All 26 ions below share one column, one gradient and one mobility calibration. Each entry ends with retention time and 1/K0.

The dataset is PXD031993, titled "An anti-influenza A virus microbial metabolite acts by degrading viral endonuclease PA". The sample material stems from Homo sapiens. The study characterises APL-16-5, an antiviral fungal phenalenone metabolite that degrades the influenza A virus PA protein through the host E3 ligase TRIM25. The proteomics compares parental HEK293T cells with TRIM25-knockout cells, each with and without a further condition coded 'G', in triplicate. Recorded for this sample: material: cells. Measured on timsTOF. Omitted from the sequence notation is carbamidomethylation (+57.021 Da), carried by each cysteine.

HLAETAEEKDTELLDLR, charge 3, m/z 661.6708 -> 1/K0 0.933, RT 40.5 min
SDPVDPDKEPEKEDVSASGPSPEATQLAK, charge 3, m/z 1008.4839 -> 1/K0 1.032, RT 29.4 min
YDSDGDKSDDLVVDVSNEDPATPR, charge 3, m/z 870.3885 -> 1/K0 0.970, RT 43.9 min
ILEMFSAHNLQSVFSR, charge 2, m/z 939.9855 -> 1/K0 1.222, RT 74.7 min
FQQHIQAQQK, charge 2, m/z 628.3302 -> 1/K0 0.954, RT 7.8 min
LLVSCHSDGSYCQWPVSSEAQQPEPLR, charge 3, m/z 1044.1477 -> 1/K0 1.049, RT 53.8 min
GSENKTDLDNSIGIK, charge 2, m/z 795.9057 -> 1/K0 1.061, RT 25.2 min
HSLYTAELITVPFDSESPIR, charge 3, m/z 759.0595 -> 1/K0 0.922, RT 74.4 min
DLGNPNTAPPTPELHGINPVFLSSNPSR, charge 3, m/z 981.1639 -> 1/K0 1.007, RT 68.0 min
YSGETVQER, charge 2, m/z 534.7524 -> 1/K0 0.868, RT 8.6 min
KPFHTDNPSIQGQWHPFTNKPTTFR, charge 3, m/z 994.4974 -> 1/K0 1.139, RT 38.3 min
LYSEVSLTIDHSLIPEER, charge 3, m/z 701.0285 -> 1/K0 0.902, RT 64.9 min
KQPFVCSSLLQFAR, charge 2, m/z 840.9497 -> 1/K0 1.117, RT 59.6 min
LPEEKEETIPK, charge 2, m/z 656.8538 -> 1/K0 1.000, RT 17.1 min
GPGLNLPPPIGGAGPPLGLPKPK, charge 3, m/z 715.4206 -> 1/K0 0.886, RT 71.8 min
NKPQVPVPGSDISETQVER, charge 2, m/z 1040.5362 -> 1/K0 1.195, RT 34.4 min
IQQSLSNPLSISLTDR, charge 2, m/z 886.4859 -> 1/K0 1.130, RT 63.1 min
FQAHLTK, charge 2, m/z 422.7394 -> 1/K0 0.792, RT 10.8 min
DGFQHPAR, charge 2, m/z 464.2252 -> 1/K0 0.788, RT 7.9 min
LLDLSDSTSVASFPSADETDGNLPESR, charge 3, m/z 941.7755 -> 1/K0 0.999, RT 67.8 min
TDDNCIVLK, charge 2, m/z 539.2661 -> 1/K0 0.867, RT 25.3 min
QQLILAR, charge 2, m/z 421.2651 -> 1/K0 0.820, RT 28.2 min
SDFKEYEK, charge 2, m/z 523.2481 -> 1/K0 0.884, RT 10.9 min
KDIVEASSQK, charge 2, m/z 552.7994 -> 1/K0 0.880, RT 7.7 min
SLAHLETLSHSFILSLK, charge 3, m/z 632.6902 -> 1/K0 0.895, RT 69.3 min
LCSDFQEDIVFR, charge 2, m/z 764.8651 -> 1/K0 1.037, RT 60.8 min